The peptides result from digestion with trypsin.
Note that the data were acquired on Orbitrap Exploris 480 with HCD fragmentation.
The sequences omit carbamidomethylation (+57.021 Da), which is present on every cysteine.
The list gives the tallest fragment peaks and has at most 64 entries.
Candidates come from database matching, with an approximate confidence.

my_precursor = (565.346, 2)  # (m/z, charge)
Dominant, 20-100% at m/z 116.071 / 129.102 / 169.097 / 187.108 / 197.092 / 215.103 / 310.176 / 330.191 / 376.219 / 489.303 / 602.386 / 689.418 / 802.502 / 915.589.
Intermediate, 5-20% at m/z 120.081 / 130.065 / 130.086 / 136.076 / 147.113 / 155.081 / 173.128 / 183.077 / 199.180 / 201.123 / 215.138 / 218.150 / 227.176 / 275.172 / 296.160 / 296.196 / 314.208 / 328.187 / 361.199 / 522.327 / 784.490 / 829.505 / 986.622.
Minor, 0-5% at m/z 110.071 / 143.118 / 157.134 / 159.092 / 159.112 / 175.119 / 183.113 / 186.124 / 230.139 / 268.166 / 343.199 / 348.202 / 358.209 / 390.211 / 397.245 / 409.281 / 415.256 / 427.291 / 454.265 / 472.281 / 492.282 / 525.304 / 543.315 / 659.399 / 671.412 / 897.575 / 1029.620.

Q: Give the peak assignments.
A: y1 +K 147.113, y2 +A 218.150, y3 +G 275.172, y4 +T 376.219, y5 +L 489.303, y6 +L 602.386, y7 +S 689.418, y8 +L 802.502, y9 +L 915.589, y10 +A 986.622, b2 +E(me)A 215.103, b3 +L 328.187, y1-H2O 129.102, y1-NH3 130.086, y2-NH3 201.123, y4-H2O 358.209, y5-NH3 472.281, y7-H2O 671.412, y8-H2O 784.490, y9-H2O 897.575, b2-H2O 197.092, b3-H2O 310.176, a1 116.071, a2 187.108, internal-LL-CO 199.180, internal-LT 215.138, internal-LL 227.176, internal-LLS-H2O 296.196, internal-LLS 314.208, internal-LTGA 343.199, internal-SLLT 415.256, internal-LLSL 427.291

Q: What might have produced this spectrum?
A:
* E(me)ALLSLLTGAK | 90%

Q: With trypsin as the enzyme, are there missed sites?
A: The peptide contains none.

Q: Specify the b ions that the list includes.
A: b2 and b3.

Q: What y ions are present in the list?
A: y1, y2, y3, y4, y5, y6, y7, y8, y9 and y10.